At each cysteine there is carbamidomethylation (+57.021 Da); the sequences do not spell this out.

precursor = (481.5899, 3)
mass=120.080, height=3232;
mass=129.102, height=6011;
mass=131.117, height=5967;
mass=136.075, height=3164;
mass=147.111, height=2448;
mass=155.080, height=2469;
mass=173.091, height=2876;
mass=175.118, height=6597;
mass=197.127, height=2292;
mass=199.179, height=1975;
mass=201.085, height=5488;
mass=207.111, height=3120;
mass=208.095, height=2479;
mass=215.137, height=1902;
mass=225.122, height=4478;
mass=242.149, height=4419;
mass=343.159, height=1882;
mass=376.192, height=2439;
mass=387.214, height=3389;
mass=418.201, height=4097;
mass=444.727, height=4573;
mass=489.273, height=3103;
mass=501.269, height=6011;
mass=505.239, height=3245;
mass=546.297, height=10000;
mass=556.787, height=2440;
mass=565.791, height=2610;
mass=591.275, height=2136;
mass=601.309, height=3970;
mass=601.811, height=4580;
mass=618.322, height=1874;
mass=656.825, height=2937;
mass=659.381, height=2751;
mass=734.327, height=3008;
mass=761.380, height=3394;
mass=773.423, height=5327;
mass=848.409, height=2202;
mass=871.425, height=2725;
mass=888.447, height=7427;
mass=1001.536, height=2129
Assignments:
m/z 175.118: y1+ +R
m/z 418.201: y3+ +NQ(+0.98)
m/z 546.297: y4+ +K
m/z 659.381: y5+ +I
m/z 773.423: y6+ +N
m/z 387.214: y6++
m/z 888.447: y7+ +D
m/z 444.727: y7++
m/z 1001.536: y8+ +I
m/z 501.269: y8++
m/z 565.791: y9++ +E
m/z 601.309: y10++ +A
m/z 242.149: b2+ +LQ
m/z 871.425: y7-NH3+
m/z 556.787: y9-H2O++
m/z 656.825: y11-NH3++
m/z 225.122: b2-NH3+
m/z 173.091: int. AE-CO
m/z 201.085: int. AE
m/z 343.159: int. IDN
m/z 601.811: y10++ M+1
Peptide: LQAEIDNIKNQ(+0.98)R
ID confidence: 0.75
Other candidates: LQAEIDNIKN(+0.98)QR (confidence 0.20)
Protein match: Keratin, type II cytoskeletal 7 (KRT7, P08729) | Protein's organism: Homo sapiens | Measured neutral mass: 1441.748 Da

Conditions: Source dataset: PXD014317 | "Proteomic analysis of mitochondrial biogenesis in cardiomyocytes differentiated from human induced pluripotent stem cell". The study's record names Homo sapiens and Mus musculus. The sample: material: iPSC-derived cardiomyocytes; time: day 40 of differentiation; extract: mitochondria-enriched protein extract. Protease used: trypsin. Source instrument: Q Exactive.